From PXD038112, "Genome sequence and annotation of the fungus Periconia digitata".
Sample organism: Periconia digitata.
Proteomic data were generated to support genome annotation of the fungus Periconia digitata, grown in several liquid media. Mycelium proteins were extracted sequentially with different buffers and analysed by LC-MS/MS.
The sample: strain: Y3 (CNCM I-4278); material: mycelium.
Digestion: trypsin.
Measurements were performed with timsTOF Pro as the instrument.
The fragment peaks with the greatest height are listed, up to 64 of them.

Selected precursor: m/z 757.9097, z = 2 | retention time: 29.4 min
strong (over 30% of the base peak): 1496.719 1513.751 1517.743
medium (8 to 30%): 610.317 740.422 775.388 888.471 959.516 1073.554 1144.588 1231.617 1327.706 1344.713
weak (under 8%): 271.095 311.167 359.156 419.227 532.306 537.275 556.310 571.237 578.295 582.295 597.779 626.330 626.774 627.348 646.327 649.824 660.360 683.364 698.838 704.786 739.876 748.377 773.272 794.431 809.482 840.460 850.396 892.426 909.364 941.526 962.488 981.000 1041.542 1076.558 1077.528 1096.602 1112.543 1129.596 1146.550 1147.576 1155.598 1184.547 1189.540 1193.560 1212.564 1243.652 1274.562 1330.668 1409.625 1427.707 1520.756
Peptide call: GILSANAIDQINASK (confidence 0.99)
Chemical formula: C64H111N19O23
Monoisotopic mass: 1513.8100 Da
Share of listed intensity explained: 40%
Cleavages seen: 10 of 14
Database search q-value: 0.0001
Protein match: ribose-phosphate diphosphokinase (PDIGIT_LOCUS12339, A0A9W4UQL1)
Location: 253-267
Cleavage: one end was not made by the enzyme
Order not shown by the fragments: G1-I2, N12-K15
Fragment assignments: y7 = 775.39, y13 = 1344.71, y12 = 1231.62, y10 = 1073.55, y13-NH3 = 1327.71, y8 = 888.47, y11 = 1144.59, b7-NH3 = 610.32, y9 = 959.52, b8 = 740.42, b6 = 556.31, y4 = 419.23, b7 = 627.35, b11 = 1096.60, y5 = 532.31, y10^2 = 537.28, y6 = 660.36